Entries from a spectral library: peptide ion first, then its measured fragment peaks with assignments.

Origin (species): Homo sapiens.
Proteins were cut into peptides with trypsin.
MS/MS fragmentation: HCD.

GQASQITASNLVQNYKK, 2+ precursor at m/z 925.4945
117.869 4
126.157 4
129.103 15 y1-H2O
133.159 4
167.905 6
186.088 43 b2
214.700 6
216.097 7 internal SQ
254.151 6
257.123 11 b3
287.069 8
287.137 11 internal QAS
344.156 12 b4
358.857 7
545.079 7
545.677 8
552.316 11 y4
585.303 8 b6
680.379 10 y5
779.446 11 y6
861.481 10
1072.972 8
1093.601 28 y9
1164.648 34 y10
1265.682 100 y11
1266.702 55
1267.666 10
1378.771 22 y12
1379.773 33 y12 isotope
1507.821 10
How sure: 99%